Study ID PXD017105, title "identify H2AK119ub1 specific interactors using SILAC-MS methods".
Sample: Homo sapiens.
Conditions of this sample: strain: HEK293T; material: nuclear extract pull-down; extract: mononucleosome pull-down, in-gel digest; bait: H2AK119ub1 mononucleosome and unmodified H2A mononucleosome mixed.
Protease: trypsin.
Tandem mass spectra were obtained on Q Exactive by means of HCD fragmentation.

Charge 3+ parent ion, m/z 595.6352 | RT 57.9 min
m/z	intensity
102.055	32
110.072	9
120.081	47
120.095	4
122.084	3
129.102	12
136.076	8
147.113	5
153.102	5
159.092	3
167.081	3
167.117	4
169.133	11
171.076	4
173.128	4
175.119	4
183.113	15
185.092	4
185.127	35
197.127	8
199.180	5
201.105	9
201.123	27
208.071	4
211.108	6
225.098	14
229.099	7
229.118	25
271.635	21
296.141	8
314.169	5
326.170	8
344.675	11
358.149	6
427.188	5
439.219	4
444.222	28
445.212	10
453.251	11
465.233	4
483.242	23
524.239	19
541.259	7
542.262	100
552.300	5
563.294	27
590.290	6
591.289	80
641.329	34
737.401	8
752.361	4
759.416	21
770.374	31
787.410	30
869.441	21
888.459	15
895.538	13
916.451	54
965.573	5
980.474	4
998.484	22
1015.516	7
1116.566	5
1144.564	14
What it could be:
1. R(+10)YNFPVEVEVPMER(+10) (very high)
Precursor mass error: +0.4 ppm | Explained intensity: 78% | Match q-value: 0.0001 | Neutral mass: 1783.884 Da | Order taken from the database: R1-N3
Interpreted peaks:
* 102.055 = imm. E
* 120.081 = imm. F
* 136.076 = imm. Y
* 167.117 = y1-H2O
* 169.133 = internal PV-CO
* 185.127 = y1
* 197.127 = internal PV
* 201.105 = internal PM-CO
* 201.123 = internal VE-CO
* 211.108 = internal VE-H2O
* 229.099 = internal PM
* 229.118 = internal VE
* 271.635 = y4(2+)
* 314.169 = y2
* 326.170 = internal PVE
* 344.675 = b5(2+)
* 444.222 = b3
* 445.212 = y3
* 542.262 = y4
* 563.294 = a4
* 591.289 = b4
* 641.329 = y5
* 752.361 = y6-H2O
* 759.416 = a6
* 770.374 = y6
* 787.410 = b6
* 869.441 = y7
* 888.459 = a7
* 916.451 = b7
* 980.474 = y8-H2O
* 998.484 = y8
* 1015.516 = b8
* 1116.566 = a9
* 1144.564 = b9